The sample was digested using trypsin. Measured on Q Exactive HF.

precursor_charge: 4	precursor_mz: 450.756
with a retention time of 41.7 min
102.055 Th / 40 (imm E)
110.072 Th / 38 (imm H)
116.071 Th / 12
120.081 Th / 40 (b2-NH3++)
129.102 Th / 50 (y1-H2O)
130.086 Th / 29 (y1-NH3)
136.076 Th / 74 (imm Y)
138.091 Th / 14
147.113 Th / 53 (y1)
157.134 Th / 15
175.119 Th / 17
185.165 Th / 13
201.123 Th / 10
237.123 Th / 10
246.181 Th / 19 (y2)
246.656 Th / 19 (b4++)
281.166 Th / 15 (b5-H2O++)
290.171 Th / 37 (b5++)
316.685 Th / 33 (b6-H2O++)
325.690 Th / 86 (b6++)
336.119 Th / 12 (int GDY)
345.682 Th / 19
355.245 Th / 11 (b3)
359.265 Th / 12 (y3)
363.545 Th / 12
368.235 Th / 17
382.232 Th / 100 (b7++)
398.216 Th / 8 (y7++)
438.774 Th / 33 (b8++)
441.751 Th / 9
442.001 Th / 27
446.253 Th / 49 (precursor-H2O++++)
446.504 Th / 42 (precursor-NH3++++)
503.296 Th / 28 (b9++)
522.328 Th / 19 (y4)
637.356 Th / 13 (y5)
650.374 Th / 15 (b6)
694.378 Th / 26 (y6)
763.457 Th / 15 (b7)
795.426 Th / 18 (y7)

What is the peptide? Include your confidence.
#1 RVVHSALLETGDYLVK | 99%

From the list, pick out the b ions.
b3, b4, b5, b6, b7, b8 and b9.

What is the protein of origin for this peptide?
Mannitol-1-phosphate 5-dehydrogenase (mtlD, P42957), residues 243 to 258.